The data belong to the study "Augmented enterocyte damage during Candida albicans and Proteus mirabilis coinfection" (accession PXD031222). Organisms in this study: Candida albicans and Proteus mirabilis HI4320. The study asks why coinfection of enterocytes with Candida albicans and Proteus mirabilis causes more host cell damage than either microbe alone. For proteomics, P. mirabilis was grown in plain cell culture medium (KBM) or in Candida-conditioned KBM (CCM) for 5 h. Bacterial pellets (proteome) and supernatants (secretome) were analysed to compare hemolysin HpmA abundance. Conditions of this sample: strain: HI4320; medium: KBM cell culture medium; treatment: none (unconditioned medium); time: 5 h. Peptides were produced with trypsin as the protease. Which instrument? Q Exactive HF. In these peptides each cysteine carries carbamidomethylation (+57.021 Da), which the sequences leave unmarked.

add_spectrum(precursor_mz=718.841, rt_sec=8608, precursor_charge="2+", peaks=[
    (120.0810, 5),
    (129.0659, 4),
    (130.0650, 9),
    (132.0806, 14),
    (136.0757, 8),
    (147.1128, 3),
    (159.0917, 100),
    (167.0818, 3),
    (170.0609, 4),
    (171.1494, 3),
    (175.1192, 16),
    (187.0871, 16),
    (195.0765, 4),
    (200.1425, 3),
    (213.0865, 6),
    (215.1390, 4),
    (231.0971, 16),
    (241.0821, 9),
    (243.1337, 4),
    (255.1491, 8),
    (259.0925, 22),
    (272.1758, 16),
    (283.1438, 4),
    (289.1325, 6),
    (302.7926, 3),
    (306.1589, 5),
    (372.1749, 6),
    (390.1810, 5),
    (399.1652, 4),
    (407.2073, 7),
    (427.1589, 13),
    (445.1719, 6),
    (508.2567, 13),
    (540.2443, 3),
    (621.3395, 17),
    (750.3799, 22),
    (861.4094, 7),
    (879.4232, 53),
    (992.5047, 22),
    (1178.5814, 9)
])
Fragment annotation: y1 = 175.1192; y2 = 306.1589; y3 = 407.2073; y4 = 508.2567; y5 = 621.3395; y6 = 750.3799; y7 = 879.4232; y8 = 992.5047; y9 = 1178.5814; b2 = 259.0925; b3 = 445.1719; y2-NH3 = 289.1325; y3-NH3 = 390.1810; y7-H2O = 861.4094; b2-H2O = 241.0821; b3-H2O = 427.1589; b4-H2O = 540.2443; a2 = 231.0971; int. LT = 215.1390; int. IE = 243.1337; int. IEE = 372.1749; immonium W = 159.0917
Best hit: EEWIEELTTMR, probability 99%
Chemical formula: C62H97N15O22S
Calculated monoisotopic mass: 1435.6653 Da
Explained intensity: 76%
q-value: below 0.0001
Protein's organism: Proteus mirabilis